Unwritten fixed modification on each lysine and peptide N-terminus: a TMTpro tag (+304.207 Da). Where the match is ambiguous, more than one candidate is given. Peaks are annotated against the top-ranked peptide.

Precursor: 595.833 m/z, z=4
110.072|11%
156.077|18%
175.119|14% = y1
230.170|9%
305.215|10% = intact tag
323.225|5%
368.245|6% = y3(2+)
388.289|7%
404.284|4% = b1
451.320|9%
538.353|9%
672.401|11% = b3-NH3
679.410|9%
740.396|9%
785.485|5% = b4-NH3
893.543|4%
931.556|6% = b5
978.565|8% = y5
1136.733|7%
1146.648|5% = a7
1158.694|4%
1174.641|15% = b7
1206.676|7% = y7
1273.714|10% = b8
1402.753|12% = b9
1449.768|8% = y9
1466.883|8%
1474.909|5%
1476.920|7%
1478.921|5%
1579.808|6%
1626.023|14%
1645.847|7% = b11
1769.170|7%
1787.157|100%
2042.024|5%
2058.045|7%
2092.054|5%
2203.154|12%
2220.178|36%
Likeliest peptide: VRELENEVENEQKR
P(correct): 99%
Other candidates: n/a
Chemical formula: C88[13C]14H172N26[15N]4O34
Share of listed intensity explained: 29%
Bond coverage: 7 of 13
From protein: Myosin-4 (Myh4, Q5SX39)
Residues: 1823-1836
Organism: Mus musculus

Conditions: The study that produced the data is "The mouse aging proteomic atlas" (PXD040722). Material from Mus musculus was analysed. The sample: strain: C57BL/6J; genotype: wild type; mixed in run: ages 6, 15, 24 and 30 months. Digest: trypsin. Source instrument: Orbitrap Fusion Lumos.